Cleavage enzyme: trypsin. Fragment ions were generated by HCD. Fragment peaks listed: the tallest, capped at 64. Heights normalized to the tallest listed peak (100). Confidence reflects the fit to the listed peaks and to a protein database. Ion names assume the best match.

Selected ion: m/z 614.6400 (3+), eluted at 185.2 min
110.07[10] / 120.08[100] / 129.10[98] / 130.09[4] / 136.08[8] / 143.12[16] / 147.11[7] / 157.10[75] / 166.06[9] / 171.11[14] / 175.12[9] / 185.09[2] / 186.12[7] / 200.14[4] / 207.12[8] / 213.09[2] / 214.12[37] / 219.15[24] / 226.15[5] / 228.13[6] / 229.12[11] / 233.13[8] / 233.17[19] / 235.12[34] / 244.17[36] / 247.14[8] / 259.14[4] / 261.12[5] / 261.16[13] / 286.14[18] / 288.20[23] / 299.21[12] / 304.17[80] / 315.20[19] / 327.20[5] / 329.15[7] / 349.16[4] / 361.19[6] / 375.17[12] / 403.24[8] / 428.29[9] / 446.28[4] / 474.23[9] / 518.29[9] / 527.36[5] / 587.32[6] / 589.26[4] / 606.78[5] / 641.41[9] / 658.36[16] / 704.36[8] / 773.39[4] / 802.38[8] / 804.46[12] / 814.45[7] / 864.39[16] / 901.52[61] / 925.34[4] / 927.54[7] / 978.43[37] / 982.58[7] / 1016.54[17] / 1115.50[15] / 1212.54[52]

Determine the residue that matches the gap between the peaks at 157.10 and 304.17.
The distance between the peaks is 147.07, which fits the residue mass of phenylalanine (F), 147.07.

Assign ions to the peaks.
y1 +R (175.12) | y2 +L (288.20) | y4 +TE (518.29) | y6 +GE (704.36) | y7 +C[Carbamidomethyl] (864.39) | y8 +N (978.43) | y9 +H (1115.50) | y10 +P (1212.54) | y10^2 (606.78) | b1 +[Carbamyl]-I (157.10) | b2 +F (304.17) | b3 +V (403.24) | a1 (129.10) | int(GI-28) (143.12) | int(GI) (171.11) | int(PH-28) (207.12) | int(VGG) (214.12) | int(FV-28) (219.15) | int(GGI) (228.13) | int(PH) (235.12) | int(FV) (247.14) | int(VGGI) (327.20) | int(PHN) (349.16) | int(FVGG) (361.19) | immonium H (110.07) | immonium F (120.08)

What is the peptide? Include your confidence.
[Carbamyl]-IFVGGIPHNC[Carbamidomethyl]GETELR, 0.99

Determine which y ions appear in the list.
y1, y2, y4, y6, y7, y8, y9 and y10.

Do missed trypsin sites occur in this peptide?
Missed cleavages: none.

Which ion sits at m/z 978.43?
Identity of m/z 978.43: y8 - the last 8 residues (NCGETELR), charge 1+.